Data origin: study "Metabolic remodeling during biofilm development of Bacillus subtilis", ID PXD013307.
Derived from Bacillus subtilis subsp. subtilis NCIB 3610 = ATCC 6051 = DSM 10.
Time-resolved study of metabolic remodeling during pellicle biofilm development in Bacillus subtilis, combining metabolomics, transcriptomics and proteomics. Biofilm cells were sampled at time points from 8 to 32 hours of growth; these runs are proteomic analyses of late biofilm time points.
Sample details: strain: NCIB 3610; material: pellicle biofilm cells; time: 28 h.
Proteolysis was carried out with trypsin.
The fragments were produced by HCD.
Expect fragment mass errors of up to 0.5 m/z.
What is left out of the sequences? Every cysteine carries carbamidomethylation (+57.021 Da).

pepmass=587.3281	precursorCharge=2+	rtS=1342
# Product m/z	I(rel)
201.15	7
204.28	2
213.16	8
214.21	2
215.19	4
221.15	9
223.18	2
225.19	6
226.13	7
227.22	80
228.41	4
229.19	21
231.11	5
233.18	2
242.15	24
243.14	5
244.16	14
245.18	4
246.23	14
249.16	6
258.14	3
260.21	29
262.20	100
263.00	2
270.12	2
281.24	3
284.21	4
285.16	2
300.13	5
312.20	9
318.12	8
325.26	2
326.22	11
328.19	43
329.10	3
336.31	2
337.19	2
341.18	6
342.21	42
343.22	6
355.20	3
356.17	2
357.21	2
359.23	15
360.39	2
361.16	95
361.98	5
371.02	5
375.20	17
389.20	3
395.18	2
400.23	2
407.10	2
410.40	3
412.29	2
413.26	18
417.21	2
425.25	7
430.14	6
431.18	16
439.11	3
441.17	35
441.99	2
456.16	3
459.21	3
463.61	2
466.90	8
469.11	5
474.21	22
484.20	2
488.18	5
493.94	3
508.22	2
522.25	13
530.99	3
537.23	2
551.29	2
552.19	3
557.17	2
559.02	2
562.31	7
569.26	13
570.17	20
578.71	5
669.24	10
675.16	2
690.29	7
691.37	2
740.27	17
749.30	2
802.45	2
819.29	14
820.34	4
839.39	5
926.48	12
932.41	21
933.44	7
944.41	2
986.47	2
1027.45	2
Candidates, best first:
- LQIEQHLHR (0.90)
Mods: none
Monoisotopic mass: 1172.6414 Da
Share of listed intensity explained: 13%
Backbone bonds with an ion: 6 of 8
From protein: HTH-type transcriptional regulator YtlI (ytlI, O35038)
Species: Bacillus subtilis
Measured neutral mass: 1172.642 Da
Labelled peaks: 225.19 (b2-NH3); 242.15 (b2); 312.20 (y2); 355.20 (b3); 375.20 (b6++); 407.10 (y3-H2O); 425.25 (y3); 484.20 (b4); 562.31 (y4); 690.29 (y5); 691.37 (y5 isotope); 819.29 (y6); 820.34 (y6 isotope); 932.41 (y7); 933.44 (y7 isotope)